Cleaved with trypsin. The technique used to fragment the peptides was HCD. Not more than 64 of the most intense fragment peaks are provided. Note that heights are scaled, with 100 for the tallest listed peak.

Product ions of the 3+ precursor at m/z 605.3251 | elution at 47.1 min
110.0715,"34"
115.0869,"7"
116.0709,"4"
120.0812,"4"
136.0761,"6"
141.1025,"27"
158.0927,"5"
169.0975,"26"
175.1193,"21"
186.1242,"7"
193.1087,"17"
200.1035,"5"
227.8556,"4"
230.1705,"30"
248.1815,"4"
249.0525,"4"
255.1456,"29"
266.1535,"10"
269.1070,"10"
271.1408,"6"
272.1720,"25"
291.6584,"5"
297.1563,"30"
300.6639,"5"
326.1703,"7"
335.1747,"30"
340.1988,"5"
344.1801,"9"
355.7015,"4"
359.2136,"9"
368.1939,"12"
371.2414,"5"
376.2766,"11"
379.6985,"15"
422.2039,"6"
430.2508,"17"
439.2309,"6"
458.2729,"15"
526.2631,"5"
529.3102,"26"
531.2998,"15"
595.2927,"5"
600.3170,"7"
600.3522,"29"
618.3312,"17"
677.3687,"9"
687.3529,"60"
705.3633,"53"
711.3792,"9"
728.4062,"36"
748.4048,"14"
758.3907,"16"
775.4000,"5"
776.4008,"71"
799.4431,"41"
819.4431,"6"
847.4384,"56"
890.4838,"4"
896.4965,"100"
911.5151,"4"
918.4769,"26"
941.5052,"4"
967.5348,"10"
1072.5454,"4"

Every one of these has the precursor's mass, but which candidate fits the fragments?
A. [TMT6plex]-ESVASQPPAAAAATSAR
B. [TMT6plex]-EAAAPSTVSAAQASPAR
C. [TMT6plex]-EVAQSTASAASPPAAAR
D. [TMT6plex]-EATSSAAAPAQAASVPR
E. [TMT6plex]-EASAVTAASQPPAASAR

Candidate D, [TMT6plex]-EATSSAAAPAQAASVPR.

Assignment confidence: 99%
Explained peaks: internal-AP-CO = 141.1025, y1-NH3 = 158.0927, internal-AP = 169.0975, y1 = 175.1193, y3²⁺ = 186.1242, internal-AQ = 200.1035, intact tag = 230.1705, y2-NH3 = 255.1456, internal-AQA = 271.1408, y2 = 272.1720, internal-PAQ = 297.1563, y7-H2O²⁺ = 355.7015, b1 = 359.2136, internal-APAQ = 368.1939, y3 = 371.2414, b2 = 430.2508, internal-PAQAA = 439.2309, y4 = 458.2729, internal-PAQAAS = 526.2631, y5 = 529.3102, b3 = 531.2998, b4-H2O = 600.3170, y6 = 600.3522, b4 = 618.3312, a5 = 677.3687, b5-H2O = 687.3529, b5 = 705.3633, y7-NH3 = 711.3792, y7 = 728.4062, a6 = 748.4048, b6-H2O = 758.3907, b6 = 776.4008, y8 = 799.4431, a7 = 819.4431, b7 = 847.4384, a8 = 890.4838, y9 = 896.4965, b8 = 918.4769, y10 = 967.5348